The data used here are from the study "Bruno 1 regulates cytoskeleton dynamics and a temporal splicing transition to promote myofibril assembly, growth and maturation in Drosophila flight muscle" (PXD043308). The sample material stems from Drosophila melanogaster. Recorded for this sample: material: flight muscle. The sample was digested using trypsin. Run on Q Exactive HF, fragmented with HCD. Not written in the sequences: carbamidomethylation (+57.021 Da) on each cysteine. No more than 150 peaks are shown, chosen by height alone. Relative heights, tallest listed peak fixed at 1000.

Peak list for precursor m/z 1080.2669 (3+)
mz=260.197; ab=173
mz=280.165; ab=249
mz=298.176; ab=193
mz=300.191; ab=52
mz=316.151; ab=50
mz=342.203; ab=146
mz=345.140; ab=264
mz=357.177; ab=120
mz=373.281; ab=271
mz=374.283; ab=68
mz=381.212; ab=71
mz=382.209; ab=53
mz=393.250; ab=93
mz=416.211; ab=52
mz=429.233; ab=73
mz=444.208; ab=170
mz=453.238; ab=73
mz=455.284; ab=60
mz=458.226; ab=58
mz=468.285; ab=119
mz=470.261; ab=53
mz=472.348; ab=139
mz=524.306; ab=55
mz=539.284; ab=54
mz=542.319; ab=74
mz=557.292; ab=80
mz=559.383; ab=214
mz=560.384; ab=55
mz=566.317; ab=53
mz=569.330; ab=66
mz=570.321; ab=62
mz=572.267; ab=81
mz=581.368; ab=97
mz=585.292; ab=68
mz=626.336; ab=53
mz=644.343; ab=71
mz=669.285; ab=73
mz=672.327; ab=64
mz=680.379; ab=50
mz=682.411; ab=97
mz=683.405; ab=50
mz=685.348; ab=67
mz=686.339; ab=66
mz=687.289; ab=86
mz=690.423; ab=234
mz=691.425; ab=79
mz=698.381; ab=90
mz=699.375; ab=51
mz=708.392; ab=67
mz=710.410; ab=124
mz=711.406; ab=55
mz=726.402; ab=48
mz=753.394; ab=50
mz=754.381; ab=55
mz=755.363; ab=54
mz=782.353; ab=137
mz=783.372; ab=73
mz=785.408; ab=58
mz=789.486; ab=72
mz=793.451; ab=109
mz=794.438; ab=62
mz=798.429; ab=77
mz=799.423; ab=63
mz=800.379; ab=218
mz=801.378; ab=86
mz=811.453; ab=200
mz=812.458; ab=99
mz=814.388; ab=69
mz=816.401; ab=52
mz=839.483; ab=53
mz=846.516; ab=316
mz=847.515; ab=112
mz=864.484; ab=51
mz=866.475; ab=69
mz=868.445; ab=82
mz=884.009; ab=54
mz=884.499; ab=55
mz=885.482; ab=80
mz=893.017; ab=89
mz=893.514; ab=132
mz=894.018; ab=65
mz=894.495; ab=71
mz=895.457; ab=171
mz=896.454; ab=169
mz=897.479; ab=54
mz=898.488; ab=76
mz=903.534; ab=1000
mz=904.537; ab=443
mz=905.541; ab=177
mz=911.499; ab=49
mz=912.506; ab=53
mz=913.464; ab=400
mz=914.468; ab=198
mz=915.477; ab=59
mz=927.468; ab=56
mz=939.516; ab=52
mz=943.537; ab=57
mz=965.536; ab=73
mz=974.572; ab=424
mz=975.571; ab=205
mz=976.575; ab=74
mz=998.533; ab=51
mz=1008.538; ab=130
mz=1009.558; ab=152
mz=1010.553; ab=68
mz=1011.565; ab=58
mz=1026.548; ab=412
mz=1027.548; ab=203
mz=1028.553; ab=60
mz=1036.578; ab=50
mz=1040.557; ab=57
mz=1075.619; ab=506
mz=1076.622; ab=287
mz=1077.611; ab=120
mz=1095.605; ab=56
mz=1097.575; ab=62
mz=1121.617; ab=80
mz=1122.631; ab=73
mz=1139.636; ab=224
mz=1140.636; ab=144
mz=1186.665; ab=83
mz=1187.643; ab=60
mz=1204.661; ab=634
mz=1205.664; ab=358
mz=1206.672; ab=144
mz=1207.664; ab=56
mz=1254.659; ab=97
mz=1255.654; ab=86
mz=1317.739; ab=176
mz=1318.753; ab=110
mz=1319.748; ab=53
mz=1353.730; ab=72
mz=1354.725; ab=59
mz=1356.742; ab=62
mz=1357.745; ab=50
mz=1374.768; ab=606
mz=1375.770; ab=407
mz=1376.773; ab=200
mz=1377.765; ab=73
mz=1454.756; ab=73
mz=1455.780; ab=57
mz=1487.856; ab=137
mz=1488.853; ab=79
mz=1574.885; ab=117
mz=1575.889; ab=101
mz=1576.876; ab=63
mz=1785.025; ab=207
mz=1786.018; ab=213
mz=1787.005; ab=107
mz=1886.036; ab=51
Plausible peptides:
  SQEVQDLLLLDVTPLSLGIETAGGVMSVLIK (prob. 99%)
Elemental formula: C144H248N34O47S | Theoretical neutral mass: 3237.7782 Da | Bond coverage: 26 of 30 | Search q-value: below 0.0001 | Species: Drosophila melanogaster | Stretches of unproven order: S1-E3, P14-L15, I30-K31
Labelled peaks:
- 260.197: y2
- 373.281: y3
- 472.348: y4
- 559.383: y5
- 690.423: y6
- 789.486: y7
- 846.516: y8
- 903.534: y9
- 974.572: y10
- 1075.619: y11
- 1204.661: y12
- 1317.739: y13
- 1374.768: y14
- 1487.856: y15
- 1574.885: y16
- 1785.025: y18
- 893.017: y18²⁺
- 943.537: y19²⁺
- 345.140: b3
- 444.208: b4
- 572.267: b5
- 687.289: b6
- 800.379: b7
- 913.464: b8
- 1026.548: b9
- 1139.636: b10
- 1254.659: b11
- 1353.730: b12
- 1186.665: y12-H2O
- 1187.643: y12-NH3
- 1356.742: y14-H2O
- 884.009: y18-H2O²⁺
- 884.499: y18-NH3²⁺
- 669.285: b6-H2O
- 895.457: b8-H2O
- 1008.538: b9-H2O
- 1121.617: b10-H2O
- 416.211: a4
- 280.165: VTP-H2O internal
- 298.176: VTP internal
- 300.191: SVL internal
- 316.151: DVT internal
- 342.203: DLL internal
- 357.177: QEV internal
- 429.233: LDVT internal
- 455.284: DLLL internal
- 468.285: PLSLG internal
- 470.261: QDLL internal
- 581.368: PLSLGI internal
- 374.283: y3 isotope
- 560.384: y5 isotope
- 691.425: y6 isotope
- 801.378: b7 isotope
- 847.515: y8 isotope
- 893.514: y18²⁺ isotope
- 894.018: y18²⁺ 2nd isotope
- 896.454: b8-H2O isotope
- 904.537: y9 isotope
- 905.541: y9 2nd isotope
- 914.468: b8 isotope
- 915.477: b8 2nd isotope
- 975.571: y10 isotope
- 976.575: y10 2nd isotope
- 1027.548: b9 isotope
- 1028.553: b9 2nd isotope
- 1076.622: y11 isotope
- 1140.636: b10 isotope
- 1205.664: y12 isotope
- 1206.672: y12 2nd isotope
- 1255.654: b11 isotope
- 1318.753: y13 isotope
- 1319.748: y13 2nd isotope
- 1354.725: b12 isotope
- 1357.745: y14-H2O isotope
- 1375.770: y14 isotope
- 1376.773: y14 2nd isotope
- 1377.765: y14 3rd isotope
- 1488.853: y15 isotope
- 1575.889: y16 isotope
- 1786.018: y18 isotope